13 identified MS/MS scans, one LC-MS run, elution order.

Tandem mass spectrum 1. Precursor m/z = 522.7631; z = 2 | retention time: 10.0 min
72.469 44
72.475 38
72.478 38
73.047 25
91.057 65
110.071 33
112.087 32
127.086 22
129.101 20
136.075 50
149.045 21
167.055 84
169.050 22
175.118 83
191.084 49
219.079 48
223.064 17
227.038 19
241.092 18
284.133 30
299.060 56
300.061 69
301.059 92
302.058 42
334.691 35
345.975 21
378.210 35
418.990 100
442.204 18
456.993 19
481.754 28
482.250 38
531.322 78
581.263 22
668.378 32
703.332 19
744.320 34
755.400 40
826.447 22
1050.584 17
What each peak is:
immonium H: 110.071
immonium R-NH3: 112.087
y1: 175.118
a2: 191.084
b2: 219.079
y6^2: 334.691
y7^2: 378.210
y5: 531.322
y6: 668.378
y8: 826.447
Best candidate: M(ox)AASHGLSVR, 0.99
Matched intensity: 28%
Order not fixed by the main ion series: M1-A2, G6-V9

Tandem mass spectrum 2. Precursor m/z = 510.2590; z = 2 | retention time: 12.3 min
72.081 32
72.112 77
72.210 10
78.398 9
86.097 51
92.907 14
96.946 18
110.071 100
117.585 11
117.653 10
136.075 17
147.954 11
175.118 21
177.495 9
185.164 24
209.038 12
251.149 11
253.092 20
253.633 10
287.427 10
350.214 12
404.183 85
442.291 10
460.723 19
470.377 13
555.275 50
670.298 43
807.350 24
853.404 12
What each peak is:
immonium V: 72.081
immonium L/I: 86.097
immonium H: 110.071
y1: 175.118
a2: 185.164
int(LH): 251.149
int(HD): 253.092
b3: 350.214
y6^2: 404.183
y7^2: 460.723
y4: 555.275
y5: 670.298
y6: 807.350
Best candidate: VLHDGHWR, 0.99
Matched intensity: 66%
Order not fixed by the main ion series: G5-W7

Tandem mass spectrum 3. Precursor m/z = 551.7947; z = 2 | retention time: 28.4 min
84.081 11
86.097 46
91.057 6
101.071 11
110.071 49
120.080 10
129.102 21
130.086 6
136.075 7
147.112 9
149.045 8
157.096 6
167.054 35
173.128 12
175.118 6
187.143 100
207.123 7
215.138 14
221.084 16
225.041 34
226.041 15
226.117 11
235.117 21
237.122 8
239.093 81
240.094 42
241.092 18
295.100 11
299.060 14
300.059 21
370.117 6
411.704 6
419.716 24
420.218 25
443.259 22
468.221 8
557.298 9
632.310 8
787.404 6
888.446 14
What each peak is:
immonium K-NH3: 84.081
immonium L/I: 86.097
immonium Q: 101.071
y1-H2O: 129.102
y1-NH3: 130.086
y1: 147.112
a2: 187.143
b2: 215.138
y4: 443.259
y5: 557.298
y7: 787.404
y8: 888.446
Best candidate: TITMVNPQAK, 0.99
Matched intensity: 34%
Order not fixed by the main ion series: T1-I2, M4-V5, P7-A9

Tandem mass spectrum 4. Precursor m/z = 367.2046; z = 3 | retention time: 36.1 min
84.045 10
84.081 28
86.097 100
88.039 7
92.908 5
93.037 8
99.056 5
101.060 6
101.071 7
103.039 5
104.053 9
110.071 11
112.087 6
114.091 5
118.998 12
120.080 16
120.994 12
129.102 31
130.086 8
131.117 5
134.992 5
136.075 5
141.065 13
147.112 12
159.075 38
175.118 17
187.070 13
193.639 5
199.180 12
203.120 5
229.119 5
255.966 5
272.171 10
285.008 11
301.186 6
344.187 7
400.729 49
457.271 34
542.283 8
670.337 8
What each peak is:
immonium Q-NH3: 84.045
immonium L/I: 86.097
a1: 88.039
immonium Q: 101.071
immonium M: 104.053
immonium R-NH3: 112.087
a2: 159.075
y1: 175.118
b2: 187.070
y2: 272.171
y5^2: 344.187
y6^2: 400.729
y7^2: 457.271
y4-NH3: 542.283
y5-NH3: 670.337
Best candidate: DALLQMRPR, 0.99
Matched intensity: 57%
Order not fixed by the main ion series: D1-A2, Q5-R7

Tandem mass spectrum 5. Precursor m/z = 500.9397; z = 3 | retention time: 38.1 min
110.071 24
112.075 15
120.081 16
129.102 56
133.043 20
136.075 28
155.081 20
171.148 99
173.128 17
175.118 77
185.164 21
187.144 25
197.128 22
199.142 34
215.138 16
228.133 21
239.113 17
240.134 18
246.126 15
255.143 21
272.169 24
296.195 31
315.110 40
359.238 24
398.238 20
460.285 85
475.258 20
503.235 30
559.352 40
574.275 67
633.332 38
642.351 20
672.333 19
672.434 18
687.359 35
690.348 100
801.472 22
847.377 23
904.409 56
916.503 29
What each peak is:
y1: 175.118
a2: 187.144
b2-H2O: 197.128
b2: 215.138
int(VGA): 228.133
b3-H2O: 296.195
y4: 475.258
y6: 633.332
y7-H2O: 672.333
y7: 690.348
Best candidate: ITVVGAGNVGGTTAQR, 0.90
Matched intensity: 28%
Order not fixed by the main ion series: I1-T2, V3-V9, G11-T12, T13-Q15
Likely co-fragmented peptide: VVQQKDELVTALR, charge 3, m/z 500.29; its peaks: b2 199.142, y3 359.238, y4 460.285, y5 559.352, y6 672.434, y8 916.503

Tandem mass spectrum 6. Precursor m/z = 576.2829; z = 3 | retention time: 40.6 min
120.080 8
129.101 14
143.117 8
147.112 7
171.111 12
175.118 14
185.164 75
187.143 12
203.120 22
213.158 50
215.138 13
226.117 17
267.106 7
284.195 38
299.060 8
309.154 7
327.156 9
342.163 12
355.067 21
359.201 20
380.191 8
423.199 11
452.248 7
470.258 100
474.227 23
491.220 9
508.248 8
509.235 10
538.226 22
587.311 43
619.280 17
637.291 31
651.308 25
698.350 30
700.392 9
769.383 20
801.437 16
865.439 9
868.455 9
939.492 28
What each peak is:
y1: 175.118
a2: 215.138
y3-CH4SO: 359.201
b3: 380.191
y3: 423.199
y4-CH4SO: 474.227
b4-H2O: 491.220
int(IHEQ): 508.248
b4: 509.235
y4: 538.226
y5-CH4SO: 587.311
b5-H2O: 619.280
b5: 637.291
y5: 651.308
y6-CH4SO: 700.392
y7-CH4SO: 801.437
y7: 865.439
Best candidate: EIHEQPQTILDTM(ox)R, 0.99
Matched intensity: 35%
Order not fixed by the main ion series: E1-H3, P6-Q7, T8-I9, T12-M13
Likely co-fragmented peptide: VIAVAPMPPEK, charge 2, m/z 576.33; its peaks: y1 147.112, b2 213.158, b3 284.195, y4 470.258, y6 698.350, y7 769.383, y8 868.455, y9 939.492

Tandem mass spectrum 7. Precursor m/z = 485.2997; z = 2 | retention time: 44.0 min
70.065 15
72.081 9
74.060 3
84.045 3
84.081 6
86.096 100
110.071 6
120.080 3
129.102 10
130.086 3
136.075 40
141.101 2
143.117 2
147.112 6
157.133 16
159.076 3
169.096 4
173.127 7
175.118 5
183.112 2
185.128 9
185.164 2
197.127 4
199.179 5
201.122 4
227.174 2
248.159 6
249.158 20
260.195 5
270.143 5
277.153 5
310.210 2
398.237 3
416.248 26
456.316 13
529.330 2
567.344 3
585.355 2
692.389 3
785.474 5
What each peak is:
immonium P: 70.065
immonium V: 72.081
immonium E-H2O: 84.045
immonium K-NH3: 84.081
immonium L/I: 86.096
y1-H2O: 129.102
y1-NH3: 130.086
y1: 147.112
a2: 157.133
int(AS): 159.076
int(SI-CO): 173.127
int(SI-H2O): 183.112
b2: 185.128
int(PV): 197.127
int(SI): 201.122
y2: 260.195
int(PVL): 310.210
y4: 456.316
y5-H2O: 567.344
y5: 585.355
b7-H2O: 692.389
y7: 785.474
Best candidate: LASIEPVLK, 0.99
Matched intensity: 62%
Order not fixed by the main ion series: L1-A2, S3-I4, P6-V7

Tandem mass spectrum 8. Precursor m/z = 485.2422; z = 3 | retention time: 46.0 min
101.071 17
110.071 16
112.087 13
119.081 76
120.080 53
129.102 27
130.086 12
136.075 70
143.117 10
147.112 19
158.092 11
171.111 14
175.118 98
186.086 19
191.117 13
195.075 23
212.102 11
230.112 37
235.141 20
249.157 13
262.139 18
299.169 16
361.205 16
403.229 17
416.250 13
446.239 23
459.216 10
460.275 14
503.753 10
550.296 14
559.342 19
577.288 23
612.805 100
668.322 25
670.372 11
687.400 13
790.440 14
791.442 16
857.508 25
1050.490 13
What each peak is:
immonium Q: 101.071
immonium R-NH3: 112.087
immonium F: 120.080
y1-NH3: 158.092
y1: 175.118
int(NA): 186.086
b2-H2O: 212.102
b2: 230.112
y3: 403.229
y7^2: 446.239
y8^2: 503.753
y4: 550.296
y9^2: 577.288
y10^2: 612.805
y11-NH3^2: 668.322
Best candidate: TQAFDRNAFLDR, 0.99
Matched intensity: 48%
Order not fixed by the main ion series: T1-Q2, R6-A8, L10-D11
Likely co-fragmented peptide: LGLQVVVDK, charge 2, m/z 485.80; its peaks: y1 147.112, b2 171.111, y2 262.139, y3 361.205, y4 460.275, y5 559.342, y6 687.400, y8 857.508

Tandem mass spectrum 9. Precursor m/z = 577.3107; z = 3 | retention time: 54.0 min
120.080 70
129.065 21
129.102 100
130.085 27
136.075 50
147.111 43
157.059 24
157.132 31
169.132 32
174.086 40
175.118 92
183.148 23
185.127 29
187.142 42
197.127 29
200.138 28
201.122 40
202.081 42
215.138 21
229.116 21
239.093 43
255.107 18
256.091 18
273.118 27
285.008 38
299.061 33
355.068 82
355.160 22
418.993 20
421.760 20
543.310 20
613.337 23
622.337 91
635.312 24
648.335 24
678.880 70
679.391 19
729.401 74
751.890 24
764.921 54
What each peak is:
a2: 174.086
y1: 175.118
b2: 202.081
b3-H2O: 255.107
b3-NH3: 256.091
b3: 273.118
y7^2: 421.760
y5-NH3: 613.337
y11^2: 622.337
y12^2: 678.880
y13^2: 729.401
y14^2: 764.921
Best candidate: NSATLSGQEIVEAVRR, 0.90
Matched intensity: 37%
Order not fixed by the main ion series: N1-S2, S6-E9, I10-R15

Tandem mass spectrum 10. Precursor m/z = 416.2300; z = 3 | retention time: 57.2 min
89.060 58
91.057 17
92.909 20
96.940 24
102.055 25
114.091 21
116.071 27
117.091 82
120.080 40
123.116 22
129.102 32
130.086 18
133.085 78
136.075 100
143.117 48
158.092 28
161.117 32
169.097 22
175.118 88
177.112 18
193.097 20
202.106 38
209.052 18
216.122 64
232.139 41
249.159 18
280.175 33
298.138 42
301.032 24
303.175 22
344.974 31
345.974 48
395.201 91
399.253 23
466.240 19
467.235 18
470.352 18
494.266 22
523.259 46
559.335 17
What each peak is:
immonium E: 102.055
immonium Y: 136.075
y1-NH3: 158.092
y1: 175.118
int(PAE): 298.138
y3: 303.175
y4: 466.240
y9^2: 467.235
y5: 523.259
Best candidate: LTVPAELGYGAR, 0.90
Matched intensity: 27%
Order not fixed by the main ion series: L1-V3, P4-L7, G10-A11

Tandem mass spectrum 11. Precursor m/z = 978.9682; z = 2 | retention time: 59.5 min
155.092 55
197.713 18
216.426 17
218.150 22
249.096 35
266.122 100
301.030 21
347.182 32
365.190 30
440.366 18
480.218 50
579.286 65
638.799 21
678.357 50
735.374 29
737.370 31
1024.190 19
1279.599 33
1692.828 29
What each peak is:
y2: 218.150
b2-NH3: 249.096
b2: 266.122
b3-H2O: 347.182
b3: 365.190
b4: 480.218
b5: 579.286
b6: 678.357
b7: 735.374
y7: 737.370
y12: 1279.599
Best candidate: HQVDVVGPVC(cam)ESGDFLAK, 0.90
Matched intensity: 71%
Order not fixed by the main ion series: H1-Q2, P8-E11, S12-L16, A17-K18

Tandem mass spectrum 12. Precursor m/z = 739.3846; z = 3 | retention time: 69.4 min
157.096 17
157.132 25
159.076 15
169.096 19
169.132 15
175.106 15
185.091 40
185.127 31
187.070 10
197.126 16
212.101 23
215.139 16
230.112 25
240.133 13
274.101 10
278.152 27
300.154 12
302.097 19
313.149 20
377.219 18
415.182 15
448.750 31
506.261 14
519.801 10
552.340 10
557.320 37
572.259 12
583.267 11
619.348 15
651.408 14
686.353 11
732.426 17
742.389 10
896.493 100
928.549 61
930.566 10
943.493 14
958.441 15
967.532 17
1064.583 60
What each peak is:
b3-H2O: 212.101
b3: 230.112
int(TGD): 274.101
y2: 278.152
int(LAD): 300.154
b4-H2O: 313.149
y3: 377.219
y4: 506.261
y9-H2O^2: 519.801
b12-NH3^2: 572.259
y5: 619.348
int(PVLLEV): 651.408
y6: 732.426
y8: 928.549
y17^2: 943.493
Best candidate: GATTGDTLADEKQPVLLEVMK, 0.90
Matched intensity: 34%
Order not fixed by the main ion series: G1-T3, G5-Q13, P14-V15, M20-K21

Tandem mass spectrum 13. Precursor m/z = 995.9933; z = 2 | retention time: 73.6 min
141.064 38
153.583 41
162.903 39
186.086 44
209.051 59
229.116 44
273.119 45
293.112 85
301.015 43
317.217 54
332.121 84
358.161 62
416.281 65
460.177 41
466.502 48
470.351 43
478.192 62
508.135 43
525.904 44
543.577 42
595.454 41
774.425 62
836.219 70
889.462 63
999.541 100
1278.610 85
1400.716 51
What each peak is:
b2: 186.086
int(ANS): 273.119
y3: 317.217
b3-NH3: 332.121
y4: 416.281
b4-H2O: 460.177
b4: 478.192
y10: 999.541
y14: 1400.716
Best candidate: QGYEIGGWTPVANSDVVAK, 0.90
Matched intensity: 36%
Order not fixed by the main ion series: Q1-G2, Y3-E4, G6-T9, P10-D15, V17-K19

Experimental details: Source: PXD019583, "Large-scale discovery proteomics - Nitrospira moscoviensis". Sample origin: Nitrospira moscoviensis. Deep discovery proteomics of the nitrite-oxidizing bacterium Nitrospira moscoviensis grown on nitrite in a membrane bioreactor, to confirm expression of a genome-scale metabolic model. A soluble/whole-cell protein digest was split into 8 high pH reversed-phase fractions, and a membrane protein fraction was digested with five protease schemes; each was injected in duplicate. Conditions of this sample: run type: fraction series; strain: M-1; genome: NZ_CP011801.1; material: cells; medium: NOB mineral salts medium with nitrite; setting: membrane bioreactor, steady state; extract: soluble protein fraction, high pH reversed-phase fractionated; fraction: high pH fraction 4. Enzyme: trypsin. Spectrometer: Q Exactive.